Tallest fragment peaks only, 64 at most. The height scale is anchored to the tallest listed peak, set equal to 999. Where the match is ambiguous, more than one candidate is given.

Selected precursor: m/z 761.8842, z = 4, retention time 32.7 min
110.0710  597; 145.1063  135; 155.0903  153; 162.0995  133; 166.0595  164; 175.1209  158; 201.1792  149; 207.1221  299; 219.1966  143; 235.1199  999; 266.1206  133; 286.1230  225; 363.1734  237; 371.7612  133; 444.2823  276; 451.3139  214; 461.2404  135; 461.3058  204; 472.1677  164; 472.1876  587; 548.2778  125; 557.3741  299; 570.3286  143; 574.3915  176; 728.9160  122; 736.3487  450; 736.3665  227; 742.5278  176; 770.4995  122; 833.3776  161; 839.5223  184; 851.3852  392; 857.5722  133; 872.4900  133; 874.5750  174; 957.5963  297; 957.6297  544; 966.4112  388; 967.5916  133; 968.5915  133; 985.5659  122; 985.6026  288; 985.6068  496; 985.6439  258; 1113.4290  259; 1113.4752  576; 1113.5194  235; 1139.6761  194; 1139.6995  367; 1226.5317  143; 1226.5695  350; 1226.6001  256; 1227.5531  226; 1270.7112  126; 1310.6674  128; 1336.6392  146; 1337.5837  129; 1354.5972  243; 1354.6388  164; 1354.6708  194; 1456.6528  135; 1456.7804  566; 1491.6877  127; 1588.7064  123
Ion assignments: 235.1199 PH internal, 110.0710 imm H, 472.1876 PGMAD internal, 1113.4752 y10, 1456.7804 b11, 985.6068 b6, 851.3852 y8, 966.4112 y9, 1226.5695 y11, 207.1221 PH-28 internal, 557.3741 b2-17, 363.1734 PHQ internal, 736.3665 y7, 1227.5531 y23-17^2+, 286.1230 PGM internal, 461.3058 b1, 1139.6761 b8, 574.3915 b2, 1354.6388 y12, 833.3776 y8-18, 175.1209 y1, 1336.6392 y12-18, 461.2404 y4, 967.5916 b6-18, 968.5915 b6-17, 1337.5837 y12-17, 1491.6877 y13, 1270.7112 b9, 548.2778 y5, 1588.7064 y14
Peptide candidates:
  [+304.2054]-RIPVSQPGMADPHQLFDDTSSAQSR (99%)
Mods: an iTRAQ 8-plex tag on the N-terminus
Chemical formula: C122[13C]7H206N39[15N]O43S
Monoisotopic mass: 3043.5088 Da
Error: -0.4 ppm
Species: Felis catus
Observed mass: 3043.508 Da
Stretches of unproven order: P3-Q6, P7-G8, A10-D11, T19-S20, A22-S24

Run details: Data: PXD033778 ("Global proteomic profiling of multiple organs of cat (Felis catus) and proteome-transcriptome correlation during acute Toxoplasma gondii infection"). Source organism: Felis catus. Recorded for this sample: time: 7 days post-infection. Enzymatic digestion was performed using trypsin. Data were collected on TripleTOF 5600.